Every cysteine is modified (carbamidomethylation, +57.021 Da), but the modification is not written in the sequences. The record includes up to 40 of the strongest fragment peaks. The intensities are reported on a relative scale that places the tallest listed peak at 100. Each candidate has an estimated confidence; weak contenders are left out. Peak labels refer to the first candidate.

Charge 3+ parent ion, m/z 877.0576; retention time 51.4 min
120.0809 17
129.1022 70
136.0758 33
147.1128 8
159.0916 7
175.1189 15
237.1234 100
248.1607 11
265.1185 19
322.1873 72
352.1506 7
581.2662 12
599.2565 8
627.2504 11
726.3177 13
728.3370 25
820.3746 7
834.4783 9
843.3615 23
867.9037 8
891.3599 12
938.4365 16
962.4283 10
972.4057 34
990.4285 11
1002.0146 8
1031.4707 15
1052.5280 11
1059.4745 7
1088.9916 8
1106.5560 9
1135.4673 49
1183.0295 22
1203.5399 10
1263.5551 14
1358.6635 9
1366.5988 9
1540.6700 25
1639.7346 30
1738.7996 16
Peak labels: 175.1189 (y1 +R); 322.1873 (y2 +F); 581.2662 (y5 +SGD); 728.3370 (y6 +F); 843.3615 (y7 +D); 972.4057 (y8 +E); 1135.4673 (y9 +Y); 1263.5551 (y10 +K); 1540.6700 (y12 +NY); 1639.7346 (y13 +V); 820.3746 (y13++); 1738.7996 (y14 +V); 938.4365 (y15++ +H); 1031.4707 (y16++ +W); 1088.9916 (y17++ +D); 1183.0295 (y19++ +ST); 265.1185 (b2 +TY); 352.1506 (b3 +S); 891.3599 (b7); 990.4285 (b8 +V); 1203.5399 (b10 +VN); 1366.5988 (b11 +Y); 1059.4745 (b17-H2O++); 237.1234 (a2); 120.0809 (imm. F); 136.0758 (imm. Y); 159.0916 (imm. W)
Proposed sequence: TYSTDWHVVNYKYEDFSGDFR, high
Precursor error: -1.8 ppm; Cleavages seen: 17 of 20; Protein's organism: Homo sapiens; Measured neutral mass: 2628.151 Da; Order taken from the database: T1-Y2, S17-D19

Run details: Sample: Homo sapiens. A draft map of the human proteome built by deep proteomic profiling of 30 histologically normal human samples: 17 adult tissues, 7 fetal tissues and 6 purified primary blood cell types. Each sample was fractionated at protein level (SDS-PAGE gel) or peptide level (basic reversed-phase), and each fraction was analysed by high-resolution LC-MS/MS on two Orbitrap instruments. The peptides result from digestion with trypsin. The experiment used HCD for fragmentation.